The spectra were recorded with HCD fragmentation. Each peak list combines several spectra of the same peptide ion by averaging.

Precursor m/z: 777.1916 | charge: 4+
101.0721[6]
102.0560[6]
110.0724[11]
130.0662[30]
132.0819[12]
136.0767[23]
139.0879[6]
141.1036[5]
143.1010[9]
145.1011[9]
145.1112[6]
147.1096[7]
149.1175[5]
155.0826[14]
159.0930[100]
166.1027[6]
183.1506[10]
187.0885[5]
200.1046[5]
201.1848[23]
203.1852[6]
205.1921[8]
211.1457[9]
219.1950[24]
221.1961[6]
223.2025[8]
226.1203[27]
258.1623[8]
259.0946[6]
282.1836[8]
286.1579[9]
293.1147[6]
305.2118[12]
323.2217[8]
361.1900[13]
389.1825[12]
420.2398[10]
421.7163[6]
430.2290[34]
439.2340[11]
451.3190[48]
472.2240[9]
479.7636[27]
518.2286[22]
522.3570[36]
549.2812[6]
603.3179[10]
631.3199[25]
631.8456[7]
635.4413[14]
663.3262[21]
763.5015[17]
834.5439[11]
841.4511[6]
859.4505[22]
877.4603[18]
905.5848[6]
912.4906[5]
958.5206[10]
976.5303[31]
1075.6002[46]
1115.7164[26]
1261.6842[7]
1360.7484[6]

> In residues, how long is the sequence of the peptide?
24 amino acid residues.

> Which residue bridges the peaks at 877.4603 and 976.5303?
The step is 99.0700; valine (V) has residue mass 99.0684 and matches it.

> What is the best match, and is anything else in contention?
[iTRAQ8plex]-DENITVVWVPGAYELPLAAGALAK[iTRAQ8plex]
Assignment confidence: 99%

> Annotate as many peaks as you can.
  102.06 imm. E
  136.08 imm. Y
  155.08 int. PG
  159.09 imm. W
  183.15 int. LP-CO
  200.10 int. AAG
  211.15 int. LP
  226.12 int. PGA
  258.16 int. VW-CO
  282.18 int. PLA
  286.16 int. VW
  293.11 int. YE
  305.21 whole tag
  389.18 int. PGAY
  420.24 b1
  451.32 y1
  518.23 int. PGAYE
  522.36 y2
  549.28 b2
  631.32 int. PGAYEL
  635.44 y3
  663.33 b3
  763.50 y5
  834.54 y6
  859.45 b5-H2O
  877.46 b5
  905.58 y7
  958.52 b6-H2O
  976.53 b6
  1075.60 b7
  1115.72 y9
  1261.68 b8
  1360.75 b9

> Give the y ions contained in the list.
y1, y2, y3, y5, y6, y7 and y9.

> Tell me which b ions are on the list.
b1, b2, b3, b5, b6, b7, b8 and b9.

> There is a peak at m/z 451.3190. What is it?
m/z 451.3190 is labelled y1, which refers to the last residue (K), charge 1+.

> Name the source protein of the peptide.
6,7-dimethyl-8-ribityllumazine synthase (ribE, P61714), residues 46 to 69.